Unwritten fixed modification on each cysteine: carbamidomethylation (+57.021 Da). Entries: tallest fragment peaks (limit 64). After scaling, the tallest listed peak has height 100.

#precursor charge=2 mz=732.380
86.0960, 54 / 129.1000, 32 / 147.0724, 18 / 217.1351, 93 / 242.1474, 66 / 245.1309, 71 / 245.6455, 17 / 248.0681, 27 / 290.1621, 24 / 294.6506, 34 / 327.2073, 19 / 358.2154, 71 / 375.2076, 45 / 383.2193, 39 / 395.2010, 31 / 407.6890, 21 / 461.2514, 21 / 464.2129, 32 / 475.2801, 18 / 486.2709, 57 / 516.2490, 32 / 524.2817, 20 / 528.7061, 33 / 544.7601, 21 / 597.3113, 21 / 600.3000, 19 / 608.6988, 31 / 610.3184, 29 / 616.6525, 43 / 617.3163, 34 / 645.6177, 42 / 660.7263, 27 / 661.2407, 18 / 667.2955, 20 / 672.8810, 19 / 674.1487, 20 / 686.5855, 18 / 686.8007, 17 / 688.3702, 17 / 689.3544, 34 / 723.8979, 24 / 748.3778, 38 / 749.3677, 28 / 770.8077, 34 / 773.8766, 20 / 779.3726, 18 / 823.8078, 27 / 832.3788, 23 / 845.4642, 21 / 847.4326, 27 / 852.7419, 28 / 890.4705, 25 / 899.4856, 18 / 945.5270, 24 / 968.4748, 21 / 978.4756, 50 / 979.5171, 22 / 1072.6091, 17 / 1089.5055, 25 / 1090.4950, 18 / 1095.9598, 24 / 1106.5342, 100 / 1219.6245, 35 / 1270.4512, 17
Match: MLIQMVETELEK
Reliability: probable
Elemental formula: C63H110N14O21S2 | Calculated mass: 1462.7411 Da | Precursor neutral mass: 1462.745 Da | Stretches of unproven order: M1-L2, E7-K12
Fragment matches:
86.0960, 54 L/I immonium / 129.1000, 32 none / 147.0724, 18 none / 217.1351, 93 a2 / 242.1474, 66 none / 245.1309, 71 b2 / 245.6455, 17 none / 248.0681, 27 none / 290.1621, 24 none / 294.6506, 34 none / 327.2073, 19 none / 358.2154, 71 b3 / 375.2076, 45 none / 383.2193, 39 none / 395.2010, 31 none / 407.6890, 21 none / 461.2514, 21 none / 464.2129, 32 none / 475.2801, 18 none / 486.2709, 57 b4 / 516.2490, 32 none / 524.2817, 20 none / 528.7061, 33 none / 544.7601, 21 y9-18^2 / 597.3113, 21 none / 600.3000, 19 b5-17 / 608.6988, 31 none / 610.3184, 29 y10^2 / 616.6525, 43 none / 617.3163, 34 b5 / 645.6177, 42 none / 660.7263, 27 none / 661.2407, 18 none / 667.2955, 20 none / 672.8810, 19 none / 674.1487, 20 none / 686.5855, 18 none / 686.8007, 17 none / 688.3702, 17 none / 689.3544, 34 none / 723.8979, 24 none / 748.3778, 38 y6 / 749.3677, 28 none / 770.8077, 34 none / 773.8766, 20 none / 779.3726, 18 none / 823.8078, 27 none / 832.3788, 23 none / 845.4642, 21 none / 847.4326, 27 y7 / 852.7419, 28 none / 890.4705, 25 none / 899.4856, 18 none / 945.5270, 24 none / 968.4748, 21 none / 978.4756, 50 y8 / 979.5171, 22 none / 1072.6091, 17 none / 1089.5055, 25 y9-17 / 1090.4950, 18 none / 1095.9598, 24 none / 1106.5342, 100 y9 / 1219.6245, 35 y10 / 1270.4512, 17 none

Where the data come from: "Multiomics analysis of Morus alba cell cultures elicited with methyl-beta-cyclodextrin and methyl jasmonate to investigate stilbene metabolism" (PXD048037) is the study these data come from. organism=Morus alba. The digesting enzyme was trypsin. MS/MS on 6550 iFunnel Q-TOF LC/MS, fragmentation by CID.